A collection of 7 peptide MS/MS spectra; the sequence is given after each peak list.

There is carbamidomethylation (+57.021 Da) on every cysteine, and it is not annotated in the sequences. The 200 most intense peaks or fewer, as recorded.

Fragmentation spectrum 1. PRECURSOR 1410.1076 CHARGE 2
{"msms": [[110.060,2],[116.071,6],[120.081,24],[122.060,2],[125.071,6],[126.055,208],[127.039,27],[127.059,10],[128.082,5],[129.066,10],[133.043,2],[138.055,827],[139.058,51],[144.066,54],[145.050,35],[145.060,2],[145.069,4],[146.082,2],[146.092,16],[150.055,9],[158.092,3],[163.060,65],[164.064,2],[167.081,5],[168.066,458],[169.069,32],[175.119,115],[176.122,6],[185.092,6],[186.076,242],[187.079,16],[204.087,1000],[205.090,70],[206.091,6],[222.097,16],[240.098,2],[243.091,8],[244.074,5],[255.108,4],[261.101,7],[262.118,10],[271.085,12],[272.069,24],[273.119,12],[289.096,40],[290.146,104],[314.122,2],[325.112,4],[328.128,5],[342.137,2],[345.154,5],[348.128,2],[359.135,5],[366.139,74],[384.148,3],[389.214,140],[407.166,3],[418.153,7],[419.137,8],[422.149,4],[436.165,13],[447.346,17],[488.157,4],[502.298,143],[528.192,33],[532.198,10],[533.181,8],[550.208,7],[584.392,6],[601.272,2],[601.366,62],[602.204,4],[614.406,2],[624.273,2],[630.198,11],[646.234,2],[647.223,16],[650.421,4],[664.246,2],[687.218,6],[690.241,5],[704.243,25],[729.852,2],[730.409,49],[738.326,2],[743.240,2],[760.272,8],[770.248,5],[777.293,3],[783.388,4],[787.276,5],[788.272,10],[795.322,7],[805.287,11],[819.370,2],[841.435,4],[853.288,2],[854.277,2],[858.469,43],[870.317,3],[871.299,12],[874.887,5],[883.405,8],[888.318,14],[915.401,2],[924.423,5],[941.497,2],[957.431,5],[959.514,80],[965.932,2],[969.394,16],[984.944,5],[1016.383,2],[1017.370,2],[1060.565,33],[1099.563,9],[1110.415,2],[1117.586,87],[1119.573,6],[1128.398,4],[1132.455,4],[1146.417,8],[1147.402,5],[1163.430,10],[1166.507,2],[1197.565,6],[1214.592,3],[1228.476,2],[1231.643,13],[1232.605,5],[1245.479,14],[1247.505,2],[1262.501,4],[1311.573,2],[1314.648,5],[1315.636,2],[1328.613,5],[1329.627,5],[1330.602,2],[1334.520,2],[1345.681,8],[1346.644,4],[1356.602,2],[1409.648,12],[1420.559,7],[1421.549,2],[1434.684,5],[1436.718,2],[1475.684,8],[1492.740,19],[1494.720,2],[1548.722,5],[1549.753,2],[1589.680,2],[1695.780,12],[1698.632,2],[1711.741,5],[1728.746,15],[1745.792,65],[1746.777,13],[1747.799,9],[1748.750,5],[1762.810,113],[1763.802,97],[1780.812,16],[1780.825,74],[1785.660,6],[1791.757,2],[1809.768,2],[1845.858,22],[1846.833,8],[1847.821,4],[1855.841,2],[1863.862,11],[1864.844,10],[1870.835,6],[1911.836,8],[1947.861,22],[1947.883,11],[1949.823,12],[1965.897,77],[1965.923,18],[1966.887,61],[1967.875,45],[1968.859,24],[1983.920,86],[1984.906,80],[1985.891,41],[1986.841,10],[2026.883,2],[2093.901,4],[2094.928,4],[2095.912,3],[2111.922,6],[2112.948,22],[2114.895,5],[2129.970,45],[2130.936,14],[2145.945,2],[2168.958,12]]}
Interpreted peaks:
F immonium	120.08
C(cam) immonium	133.04
ox HexNAc fragment	138.06
ox HexNAc fragment isotope	139.06
ox HexNAc fragment	144.07
ox HexNAc fragment isotope	145.07
ox HexNAc-2H2O	168.07
ox HexNAc-2H2O isotope	169.07
y1	175.12
y1 isotope	176.12
ox HexNAc-H2O	186.08
ox HexNAc-H2O isotope	187.08
ox HexNAc	204.09
ox HexNAc isotope	205.09
ox HexNAc 2nd isotope	206.09
int FN	262.12
b2-H2O	271.09
b2-NH3	272.07
y2-NH3	273.12
b2	289.10
y2	290.15
ox HexHexNAc	366.14
y3	389.21
int CFN	422.15
b3	436.17
y4	502.30
ox Hex2HexNAc	528.19
b4-H2O	532.20
y5	601.37
b5-NH3	647.22
b6-NH3	704.24
y6	730.41
b7-NH3	805.29
y7	858.47
y8	959.51
y9	1060.57
y10	1117.59
y13	1492.74
Y0	1780.83
Y1	1983.92
Y1+Fuc	2129.97
Potential peptides: {"QCFNN[Glycan:HexNAc2Hex3Fuc1]GTTQEVIVDR": "highly likely"}
Share of listed intensity explained: 70%
Stretches of unproven order: Q1-C2

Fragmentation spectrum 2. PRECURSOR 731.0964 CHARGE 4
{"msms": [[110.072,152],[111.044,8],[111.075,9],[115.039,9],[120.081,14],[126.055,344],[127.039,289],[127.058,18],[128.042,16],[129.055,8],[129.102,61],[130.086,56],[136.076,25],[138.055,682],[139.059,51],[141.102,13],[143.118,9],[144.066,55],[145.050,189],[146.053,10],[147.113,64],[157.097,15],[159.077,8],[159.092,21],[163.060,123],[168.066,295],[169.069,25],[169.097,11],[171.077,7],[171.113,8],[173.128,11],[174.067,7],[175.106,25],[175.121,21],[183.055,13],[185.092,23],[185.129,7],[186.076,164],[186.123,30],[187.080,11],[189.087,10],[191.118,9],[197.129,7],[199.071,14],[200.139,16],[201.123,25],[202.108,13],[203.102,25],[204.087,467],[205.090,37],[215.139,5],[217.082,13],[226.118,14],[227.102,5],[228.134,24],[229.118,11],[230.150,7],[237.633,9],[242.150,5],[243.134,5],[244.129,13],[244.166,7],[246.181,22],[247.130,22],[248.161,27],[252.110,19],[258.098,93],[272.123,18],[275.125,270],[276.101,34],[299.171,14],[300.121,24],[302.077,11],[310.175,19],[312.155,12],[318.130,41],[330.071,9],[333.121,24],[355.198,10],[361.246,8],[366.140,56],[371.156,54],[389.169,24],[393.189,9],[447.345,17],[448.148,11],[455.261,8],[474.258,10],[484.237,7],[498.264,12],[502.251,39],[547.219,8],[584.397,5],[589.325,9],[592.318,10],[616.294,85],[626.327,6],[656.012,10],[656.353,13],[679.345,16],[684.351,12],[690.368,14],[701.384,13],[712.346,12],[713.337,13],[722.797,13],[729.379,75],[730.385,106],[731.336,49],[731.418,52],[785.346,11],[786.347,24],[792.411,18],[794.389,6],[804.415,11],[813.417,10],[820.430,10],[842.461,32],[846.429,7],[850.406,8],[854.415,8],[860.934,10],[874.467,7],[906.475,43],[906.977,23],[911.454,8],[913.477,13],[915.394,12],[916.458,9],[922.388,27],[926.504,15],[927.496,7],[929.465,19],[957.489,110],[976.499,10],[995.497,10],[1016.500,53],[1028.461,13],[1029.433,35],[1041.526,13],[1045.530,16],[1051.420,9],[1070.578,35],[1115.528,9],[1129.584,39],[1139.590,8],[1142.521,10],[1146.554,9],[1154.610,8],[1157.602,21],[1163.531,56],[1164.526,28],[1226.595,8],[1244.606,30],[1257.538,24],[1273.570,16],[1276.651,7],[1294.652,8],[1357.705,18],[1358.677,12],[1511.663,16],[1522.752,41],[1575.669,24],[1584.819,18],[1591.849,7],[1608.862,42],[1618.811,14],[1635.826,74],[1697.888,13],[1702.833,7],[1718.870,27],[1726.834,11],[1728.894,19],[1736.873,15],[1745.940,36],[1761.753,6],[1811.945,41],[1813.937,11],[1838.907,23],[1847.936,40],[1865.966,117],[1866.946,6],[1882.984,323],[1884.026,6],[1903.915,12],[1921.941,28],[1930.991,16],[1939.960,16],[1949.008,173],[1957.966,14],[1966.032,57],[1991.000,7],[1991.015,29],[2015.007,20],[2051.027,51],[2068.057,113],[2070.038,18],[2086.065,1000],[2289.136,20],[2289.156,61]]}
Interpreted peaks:
H immonium	110.07
H immonium isotope	111.08
y1-H2O	129.10
y1-NH3	130.09
ox HexNAc fragment	138.06
ox HexNAc fragment isotope	139.06
ox HexNAc fragment	144.07
y1	147.11
ox HexNAc-2H2O	168.07
ox HexNAc-2H2O isotope	169.07
int LS-CO	173.13
ox HexNAc-H2O	186.08
ox HexNAc-H2O isotope	187.08
int IT-H2O	197.13
int NI-CO	200.14
int LS	201.12
ox HexNAc	204.09
ox HexNAc isotope	205.09
int IT	215.14
int NI	228.13
int LD	229.12
y2-H2O	230.15
a2	247.13
y2	248.16
int HN	252.11
b2	275.13
ox HexHexNAc	366.14
b3-H2O	371.16
b3	389.17
int NINI	455.26
a4	474.26
b4	502.25
b5	616.29
a6	701.38
b6	729.38
b7	842.46
y8	926.50
b8	957.49
b9	1070.58
b10	1157.60
b13	1522.75
y14	1608.86
b14-NH3	1618.81
b14	1635.83
b15-H2O	1718.87
y15-NH3	1728.89
b15	1736.87
y15	1745.94
Y0	1882.98
Y1	2086.07
Y2	2289.16
Potential peptides: {"HHNINILDLSHNNITK with an N-glycan of about 1038 Da, composition not settled": "highly likely"}

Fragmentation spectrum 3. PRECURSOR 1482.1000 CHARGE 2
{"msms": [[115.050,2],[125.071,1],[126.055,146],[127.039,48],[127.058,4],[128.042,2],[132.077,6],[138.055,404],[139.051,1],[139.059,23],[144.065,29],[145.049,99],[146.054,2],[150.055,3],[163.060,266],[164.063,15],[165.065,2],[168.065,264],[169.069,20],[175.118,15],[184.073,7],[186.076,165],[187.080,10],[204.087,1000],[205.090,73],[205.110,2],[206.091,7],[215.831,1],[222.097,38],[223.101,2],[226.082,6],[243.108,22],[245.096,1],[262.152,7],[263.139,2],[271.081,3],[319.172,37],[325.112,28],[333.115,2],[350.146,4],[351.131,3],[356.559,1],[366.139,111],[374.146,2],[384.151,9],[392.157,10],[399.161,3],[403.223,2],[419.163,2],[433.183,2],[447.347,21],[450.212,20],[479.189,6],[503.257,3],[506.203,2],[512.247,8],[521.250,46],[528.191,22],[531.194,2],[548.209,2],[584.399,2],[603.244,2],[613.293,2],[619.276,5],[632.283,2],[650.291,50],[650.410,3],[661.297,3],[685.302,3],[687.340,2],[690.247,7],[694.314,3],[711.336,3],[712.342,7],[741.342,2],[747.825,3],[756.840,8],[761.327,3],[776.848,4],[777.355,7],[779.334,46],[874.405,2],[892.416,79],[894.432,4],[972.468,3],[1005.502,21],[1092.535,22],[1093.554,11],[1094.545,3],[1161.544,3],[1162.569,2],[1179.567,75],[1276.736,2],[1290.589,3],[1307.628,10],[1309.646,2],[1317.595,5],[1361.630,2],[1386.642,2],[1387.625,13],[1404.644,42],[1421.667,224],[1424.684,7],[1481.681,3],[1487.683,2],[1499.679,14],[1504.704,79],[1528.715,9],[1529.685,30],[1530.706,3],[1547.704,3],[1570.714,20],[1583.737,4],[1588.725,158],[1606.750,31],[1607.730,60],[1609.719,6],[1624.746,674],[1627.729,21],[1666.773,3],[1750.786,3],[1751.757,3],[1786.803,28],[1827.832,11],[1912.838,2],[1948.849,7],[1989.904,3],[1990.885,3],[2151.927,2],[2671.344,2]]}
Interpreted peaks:
ox HexNAc fragment	138.06
ox HexNAc fragment isotope	139.06
ox HexNAc fragment	144.07
ox HexNAc-2H2O	168.07
ox HexNAc-2H2O isotope	169.07
y1	175.12
ox HexNAc-H2O	186.08
ox HexNAc-H2O isotope	187.08
ox HexNAc	204.09
ox HexNAc isotope	205.09
ox HexNAc 2nd isotope	206.09
b2	243.11
y3	319.17
ox HexHexNAc	366.14
y4	450.21
y5	521.25
ox Hex2HexNAc	528.19
y6	650.29
y7	779.33
y8	892.42
y9	1005.50
y10	1092.54
y11	1179.57
y12	1307.63
Y0	1421.67
Y1	1624.75
Y2	1827.83
Potential peptides: {"N[Glycan:HexNAc2Hex7]QSSILEEAMGSR via the M+1 peak": "highly likely"}
Share of listed intensity explained: 71%
Stretches of unproven order: G11-S12

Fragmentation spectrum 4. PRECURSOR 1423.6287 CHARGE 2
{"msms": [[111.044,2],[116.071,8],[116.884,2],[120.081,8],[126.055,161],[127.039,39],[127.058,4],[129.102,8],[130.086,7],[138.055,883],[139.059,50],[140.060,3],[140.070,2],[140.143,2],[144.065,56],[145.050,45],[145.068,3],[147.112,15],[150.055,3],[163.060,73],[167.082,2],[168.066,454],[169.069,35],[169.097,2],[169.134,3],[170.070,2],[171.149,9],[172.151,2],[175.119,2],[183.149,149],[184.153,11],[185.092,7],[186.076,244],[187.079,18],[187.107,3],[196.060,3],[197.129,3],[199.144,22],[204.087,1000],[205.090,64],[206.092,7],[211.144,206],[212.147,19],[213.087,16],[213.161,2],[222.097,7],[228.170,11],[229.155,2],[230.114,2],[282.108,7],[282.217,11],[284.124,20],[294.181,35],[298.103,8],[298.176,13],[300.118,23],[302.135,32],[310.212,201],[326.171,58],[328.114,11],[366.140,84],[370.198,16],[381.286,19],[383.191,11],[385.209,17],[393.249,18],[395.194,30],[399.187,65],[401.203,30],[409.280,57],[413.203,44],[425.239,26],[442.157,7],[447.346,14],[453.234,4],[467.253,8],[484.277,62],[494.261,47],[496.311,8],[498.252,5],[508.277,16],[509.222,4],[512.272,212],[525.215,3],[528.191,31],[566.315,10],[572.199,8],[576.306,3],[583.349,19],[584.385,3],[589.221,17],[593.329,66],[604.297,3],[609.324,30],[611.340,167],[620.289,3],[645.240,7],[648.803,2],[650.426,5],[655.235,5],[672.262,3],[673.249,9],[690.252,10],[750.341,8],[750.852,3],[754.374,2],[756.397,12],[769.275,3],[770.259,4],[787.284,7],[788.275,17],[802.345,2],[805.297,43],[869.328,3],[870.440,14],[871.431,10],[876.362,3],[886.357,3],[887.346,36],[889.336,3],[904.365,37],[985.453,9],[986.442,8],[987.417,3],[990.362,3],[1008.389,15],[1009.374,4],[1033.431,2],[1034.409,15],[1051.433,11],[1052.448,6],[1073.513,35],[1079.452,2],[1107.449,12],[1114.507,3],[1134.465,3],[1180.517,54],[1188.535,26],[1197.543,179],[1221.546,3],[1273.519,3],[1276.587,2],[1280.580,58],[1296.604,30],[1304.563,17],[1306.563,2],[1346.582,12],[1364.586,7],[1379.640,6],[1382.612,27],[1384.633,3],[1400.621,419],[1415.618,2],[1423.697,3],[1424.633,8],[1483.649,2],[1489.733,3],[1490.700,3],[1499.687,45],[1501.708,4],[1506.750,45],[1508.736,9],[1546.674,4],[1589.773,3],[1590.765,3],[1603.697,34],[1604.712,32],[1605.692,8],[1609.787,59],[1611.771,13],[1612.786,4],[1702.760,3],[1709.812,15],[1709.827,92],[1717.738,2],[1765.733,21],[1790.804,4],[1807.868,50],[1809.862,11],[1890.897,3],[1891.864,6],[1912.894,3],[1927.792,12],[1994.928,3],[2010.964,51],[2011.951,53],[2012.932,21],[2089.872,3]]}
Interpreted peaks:
y1-H2O	129.10
ox HexNAc fragment	138.06
ox HexNAc fragment isotope	139.06
ox HexNAc fragment	144.07
ox HexNAc fragment isotope	145.07
y1	147.11
ox HexNAc-2H2O	168.07
ox HexNAc-2H2O isotope	169.07
int VP-CO	169.13
int PI-CO	183.15
int PI-CO isotope	184.15
int DP-CO	185.09
ox HexNAc-H2O	186.08
ox HexNAc-H2O isotope	187.08
int VP	197.13
ox HexNAc	204.09
ox HexNAc isotope	205.09
ox HexNAc 2nd isotope	206.09
int PI	211.14
int PI isotope	212.15
int DP	213.09
int IV	213.16
int SDP-H2O	282.11
b3-H2O	284.12
y2	294.18
int SDP	300.12
b3	302.14
int PIV	310.21
int DPI	326.17
int PDD	328.11
ox HexHexNAc	366.14
y3	393.25
b4	399.19
int SDPI	413.20
int DPIV	425.24
int PDDN	442.16
a5	484.28
b5-H2O	494.26
y4	508.28
b5	512.27
ox Hex2HexNAc	528.19
a6	583.35
int PDDNF	589.22
b6-H2O	593.33
y5	609.32
b6	611.34
y6	756.40
y7	870.44
y10-NH3	1180.52
y10	1197.54
y11	1296.60
y13	1506.75
Y0	1807.87
Y1	2010.96
Y1 isotope	2011.95
Potential peptides: {"VSDPIVPDDNFTDVFK carrying about 1038 Da of N-glycan of unsettled composition": "highly likely"}

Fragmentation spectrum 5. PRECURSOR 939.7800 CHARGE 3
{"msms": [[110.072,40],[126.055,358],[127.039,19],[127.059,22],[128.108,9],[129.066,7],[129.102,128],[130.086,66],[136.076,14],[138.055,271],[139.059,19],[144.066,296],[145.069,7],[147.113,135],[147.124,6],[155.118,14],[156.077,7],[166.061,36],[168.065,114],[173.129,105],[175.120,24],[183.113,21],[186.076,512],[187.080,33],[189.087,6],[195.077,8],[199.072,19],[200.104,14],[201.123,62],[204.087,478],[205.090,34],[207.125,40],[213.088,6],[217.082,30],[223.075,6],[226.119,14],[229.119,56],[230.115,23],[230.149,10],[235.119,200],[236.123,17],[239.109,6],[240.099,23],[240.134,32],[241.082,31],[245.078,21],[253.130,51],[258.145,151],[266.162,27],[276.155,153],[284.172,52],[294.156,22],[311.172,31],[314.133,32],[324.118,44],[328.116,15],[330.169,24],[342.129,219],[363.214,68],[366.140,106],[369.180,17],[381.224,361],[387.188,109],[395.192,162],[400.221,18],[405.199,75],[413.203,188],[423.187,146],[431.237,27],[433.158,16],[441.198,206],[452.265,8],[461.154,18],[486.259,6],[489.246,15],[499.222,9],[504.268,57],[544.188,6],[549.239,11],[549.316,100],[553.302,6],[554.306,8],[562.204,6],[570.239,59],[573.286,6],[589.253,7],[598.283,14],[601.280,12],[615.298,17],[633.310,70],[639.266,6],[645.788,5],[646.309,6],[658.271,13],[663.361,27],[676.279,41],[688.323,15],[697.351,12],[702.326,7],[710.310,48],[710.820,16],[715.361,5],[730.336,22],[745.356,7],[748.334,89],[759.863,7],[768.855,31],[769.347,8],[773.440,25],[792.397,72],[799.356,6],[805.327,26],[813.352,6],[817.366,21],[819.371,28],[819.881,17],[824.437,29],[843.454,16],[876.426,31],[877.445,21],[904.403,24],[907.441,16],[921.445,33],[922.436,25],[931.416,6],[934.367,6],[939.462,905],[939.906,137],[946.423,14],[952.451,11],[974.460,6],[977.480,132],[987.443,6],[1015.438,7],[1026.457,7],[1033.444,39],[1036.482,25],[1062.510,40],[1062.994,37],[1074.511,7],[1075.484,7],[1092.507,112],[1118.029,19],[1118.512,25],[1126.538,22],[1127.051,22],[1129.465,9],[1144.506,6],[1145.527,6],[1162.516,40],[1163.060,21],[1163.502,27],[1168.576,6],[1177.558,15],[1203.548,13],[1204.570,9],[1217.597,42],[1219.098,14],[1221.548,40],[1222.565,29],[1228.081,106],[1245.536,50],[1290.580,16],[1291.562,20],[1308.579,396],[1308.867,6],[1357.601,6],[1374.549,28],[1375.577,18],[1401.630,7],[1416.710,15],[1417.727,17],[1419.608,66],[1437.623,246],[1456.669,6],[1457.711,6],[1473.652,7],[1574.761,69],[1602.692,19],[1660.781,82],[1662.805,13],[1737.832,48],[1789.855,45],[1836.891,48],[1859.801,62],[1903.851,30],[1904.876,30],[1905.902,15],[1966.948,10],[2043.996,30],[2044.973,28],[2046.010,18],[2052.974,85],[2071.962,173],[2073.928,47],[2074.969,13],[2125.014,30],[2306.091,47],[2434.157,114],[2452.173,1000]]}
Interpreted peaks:
H immonium	110.07
y1-H2O	129.10
y1-NH3	130.09
ox HexNAc fragment	138.06
ox HexNAc fragment isotope	139.06
ox HexNAc fragment	144.07
ox HexNAc fragment isotope	145.07
y1	147.11
ox HexNAc-2H2O	168.07
a2	173.13
ox HexNAc-H2O	186.08
ox HexNAc-H2O isotope	187.08
int SE-CO	189.09
int SE-H2O	199.07
int QA	200.10
b2	201.12
ox HexNAc	204.09
ox HexNAc isotope	205.09
int PH-CO	207.13
int SE	217.08
int EV	229.12
int TQ	230.12
int PH	235.12
int PH isotope	236.12
int DE	245.08
y2-H2O	266.16
y2	284.17
b3-H2O	311.17
y3-H2O	363.21
ox HexHexNAc	366.14
y3	381.22
int ASEV	387.19
y5	549.32
y6	663.36
y7	792.40
y9	1036.48
y19++	1062.51
y20++	1126.54
y14	1574.76
b15	1660.78
y15	1737.83
b16	1789.86
y16	1836.89
b17	1903.85
y18	2052.97
b19	2071.96
b21	2306.09
Y0	2452.17
Potential peptides: {"VTQASEVYGPIRDEDENPAPHK plus O-linked sugar of composition HexNAc1Hex1 (+365.132 Da), site not determined": "highly likely"}

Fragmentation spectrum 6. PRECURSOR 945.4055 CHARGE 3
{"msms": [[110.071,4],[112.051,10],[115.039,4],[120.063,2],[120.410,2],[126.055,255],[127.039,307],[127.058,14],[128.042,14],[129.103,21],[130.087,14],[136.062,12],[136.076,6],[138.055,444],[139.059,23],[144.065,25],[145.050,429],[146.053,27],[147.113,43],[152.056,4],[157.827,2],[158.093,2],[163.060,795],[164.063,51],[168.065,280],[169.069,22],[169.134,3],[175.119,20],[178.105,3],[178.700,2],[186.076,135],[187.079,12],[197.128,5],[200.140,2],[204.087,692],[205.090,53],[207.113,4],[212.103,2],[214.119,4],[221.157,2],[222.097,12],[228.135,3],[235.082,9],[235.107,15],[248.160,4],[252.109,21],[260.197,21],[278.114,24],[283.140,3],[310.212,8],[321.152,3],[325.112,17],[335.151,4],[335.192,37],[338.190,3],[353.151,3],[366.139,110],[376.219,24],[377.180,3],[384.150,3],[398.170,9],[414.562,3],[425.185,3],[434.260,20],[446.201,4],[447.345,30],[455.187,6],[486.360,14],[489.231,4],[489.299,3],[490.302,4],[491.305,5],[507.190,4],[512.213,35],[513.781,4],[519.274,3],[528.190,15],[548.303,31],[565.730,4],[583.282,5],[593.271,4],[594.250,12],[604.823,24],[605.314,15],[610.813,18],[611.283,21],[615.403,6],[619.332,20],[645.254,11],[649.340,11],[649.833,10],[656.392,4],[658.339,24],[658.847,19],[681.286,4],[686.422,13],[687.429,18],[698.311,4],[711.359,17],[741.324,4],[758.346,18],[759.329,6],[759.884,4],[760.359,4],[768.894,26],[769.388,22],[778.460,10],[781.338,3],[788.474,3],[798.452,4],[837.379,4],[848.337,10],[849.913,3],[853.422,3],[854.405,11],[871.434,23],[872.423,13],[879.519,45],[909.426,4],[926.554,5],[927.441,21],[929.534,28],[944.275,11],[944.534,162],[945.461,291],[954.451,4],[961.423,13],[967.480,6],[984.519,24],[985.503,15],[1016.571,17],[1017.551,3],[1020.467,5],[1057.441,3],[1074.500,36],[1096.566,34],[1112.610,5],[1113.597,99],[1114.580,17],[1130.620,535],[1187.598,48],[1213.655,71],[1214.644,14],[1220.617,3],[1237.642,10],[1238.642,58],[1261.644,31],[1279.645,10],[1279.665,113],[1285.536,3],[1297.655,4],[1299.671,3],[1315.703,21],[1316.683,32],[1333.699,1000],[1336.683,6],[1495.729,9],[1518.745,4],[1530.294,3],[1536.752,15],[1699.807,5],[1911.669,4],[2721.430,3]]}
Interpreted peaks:
y1-H2O	129.10
y1-NH3	130.09
ox HexNAc fragment	138.06
ox HexNAc fragment isotope	139.06
ox HexNAc fragment	144.07
y1	147.11
ox HexNAc-2H2O	168.07
ox HexNAc-2H2O isotope	169.07
ox HexNAc-H2O	186.08
ox HexNAc-H2O isotope	187.08
ox HexNAc	204.09
ox HexNAc isotope	205.09
b2	252.11
y2	260.20
ox HexHexNAc	366.14
y4	486.36
ox Hex2HexNAc	528.19
b5	645.25
b6	758.35
Y2++	768.89
y6	778.46
b7-NH3	854.41
b7	871.43
y7	879.52
b8	984.52
y8	1016.57
Y0	1130.62
Y1	1333.70
Y2	1536.75
Potential peptides: {"N[Glycan:HexNAc2Hex8]HTYELLIK via the M+1 peak": "highly likely"}
Share of listed intensity explained: 49%
Stretches of unproven order: Y4-E5

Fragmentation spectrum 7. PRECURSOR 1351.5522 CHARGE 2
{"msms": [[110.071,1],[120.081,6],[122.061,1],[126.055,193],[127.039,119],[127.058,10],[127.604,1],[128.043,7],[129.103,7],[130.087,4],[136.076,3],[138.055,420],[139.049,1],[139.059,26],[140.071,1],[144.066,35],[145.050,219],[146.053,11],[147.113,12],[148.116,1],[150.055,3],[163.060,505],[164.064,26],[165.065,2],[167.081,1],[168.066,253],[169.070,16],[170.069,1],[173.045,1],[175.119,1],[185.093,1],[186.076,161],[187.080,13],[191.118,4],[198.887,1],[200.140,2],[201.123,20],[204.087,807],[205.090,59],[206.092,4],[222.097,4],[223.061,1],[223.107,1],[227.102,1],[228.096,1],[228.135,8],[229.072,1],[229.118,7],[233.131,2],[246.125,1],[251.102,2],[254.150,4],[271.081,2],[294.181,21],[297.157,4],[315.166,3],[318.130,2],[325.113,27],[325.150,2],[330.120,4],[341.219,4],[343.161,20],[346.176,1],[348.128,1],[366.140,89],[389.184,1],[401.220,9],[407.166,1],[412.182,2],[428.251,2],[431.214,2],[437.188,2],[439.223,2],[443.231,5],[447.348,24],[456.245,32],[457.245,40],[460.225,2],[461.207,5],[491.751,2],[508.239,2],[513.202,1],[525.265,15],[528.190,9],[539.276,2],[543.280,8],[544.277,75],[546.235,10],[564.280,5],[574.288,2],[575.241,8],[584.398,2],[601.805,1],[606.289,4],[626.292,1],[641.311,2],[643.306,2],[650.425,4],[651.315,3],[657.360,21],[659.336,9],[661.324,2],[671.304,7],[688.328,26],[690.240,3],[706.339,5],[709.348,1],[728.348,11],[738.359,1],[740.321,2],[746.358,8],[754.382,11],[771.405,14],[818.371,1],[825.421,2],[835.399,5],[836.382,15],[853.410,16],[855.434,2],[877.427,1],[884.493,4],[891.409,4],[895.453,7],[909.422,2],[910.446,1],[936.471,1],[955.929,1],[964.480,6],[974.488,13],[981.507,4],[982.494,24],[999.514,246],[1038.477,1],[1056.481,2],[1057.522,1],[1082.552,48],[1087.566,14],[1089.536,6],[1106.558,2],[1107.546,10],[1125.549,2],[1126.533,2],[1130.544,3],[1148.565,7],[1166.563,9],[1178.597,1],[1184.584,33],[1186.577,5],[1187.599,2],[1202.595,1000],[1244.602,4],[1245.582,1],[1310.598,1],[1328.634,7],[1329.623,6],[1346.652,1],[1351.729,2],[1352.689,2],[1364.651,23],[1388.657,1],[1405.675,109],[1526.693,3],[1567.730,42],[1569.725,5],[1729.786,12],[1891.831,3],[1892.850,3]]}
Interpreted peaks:
y1-H2O	129.10
ox HexNAc fragment	138.06
ox HexNAc fragment isotope	139.06
ox HexNAc fragment	144.07
y1	147.11
y1 isotope	148.12
ox HexNAc-2H2O	168.07
ox HexNAc-2H2O isotope	169.07
ox HexNAc-H2O	186.08
ox HexNAc-H2O isotope	187.08
int IN-CO	200.14
a2	201.12
ox HexNAc	204.09
ox HexNAc isotope	205.09
ox HexNAc 2nd isotope	206.09
int SY-CO	223.11
int IN	228.14
int SY	251.10
y2	294.18
int NLS-H2O	297.16
int NLS	315.17
int INL	341.22
b3	343.16
ox HexHexNAc	366.14
a4	428.25
b4	456.25
y3	457.25
b5-H2O	525.27
y4	544.28
y5	657.36
b6-H2O	688.33
y6-NH3	754.38
y6	771.41
b7-NH3	836.38
b7	853.41
Y0	999.51
Y1	1202.60
Y2	1405.68
Y3	1567.73
Y4	1729.79
Potential peptides: {"DIN[Glycan:HexNAc2Hex8]LSYFK": "highly likely"}
Share of listed intensity explained: 69%
Stretches of unproven order: D1-I2

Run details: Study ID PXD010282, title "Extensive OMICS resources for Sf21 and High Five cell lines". Species listed for the study: Spodoptera frugiperda and Trichoplusia ni. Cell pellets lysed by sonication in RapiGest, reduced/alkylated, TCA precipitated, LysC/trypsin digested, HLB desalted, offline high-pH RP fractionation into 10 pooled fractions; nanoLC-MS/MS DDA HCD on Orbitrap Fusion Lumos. Digestion enzyme: trypsin. Fragment peaks have been charge-reduced to 1+ wherever their charge could be determined.